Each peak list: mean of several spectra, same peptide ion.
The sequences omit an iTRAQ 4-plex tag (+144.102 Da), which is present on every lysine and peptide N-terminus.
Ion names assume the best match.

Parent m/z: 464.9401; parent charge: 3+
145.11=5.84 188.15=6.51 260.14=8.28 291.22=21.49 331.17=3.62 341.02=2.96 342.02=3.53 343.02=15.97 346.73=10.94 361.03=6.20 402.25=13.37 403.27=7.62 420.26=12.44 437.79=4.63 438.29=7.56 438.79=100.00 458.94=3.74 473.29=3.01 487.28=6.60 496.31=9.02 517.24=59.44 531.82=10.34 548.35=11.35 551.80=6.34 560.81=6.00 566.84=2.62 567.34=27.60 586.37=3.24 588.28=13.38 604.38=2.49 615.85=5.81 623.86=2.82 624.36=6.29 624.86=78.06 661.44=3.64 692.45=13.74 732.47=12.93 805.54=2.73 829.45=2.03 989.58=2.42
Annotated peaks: 291.22 y1, 420.26 y2, 692.45 y3, 346.73 y3²⁺, 805.54 y4, 403.27 y4²⁺, 438.79 y5²⁺, 496.31 y6²⁺, 531.82 y7²⁺, 567.34 y8²⁺, 260.14 b1, 331.17 b2, 517.24 b4, 588.28 b5, 487.28 b7²⁺, 551.80 b8²⁺, 402.25 y2-H2O, 458.94 p-H2O³⁺, 586.37 int(AIKE), 145.11 whole tag
Potential peptides:
  DAADAIKEK (99%)
Mods: only the fixed ones | Molecular formula: C52[13C]9H105N14[15N]3O19 | Calculated mass: 1391.7986 Da | Intensity explained: 65% | Bond coverage: 8 of 8 | Order taken from the database: none

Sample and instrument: The sample is from Plasmodium falciparum. Fragmented by HCD.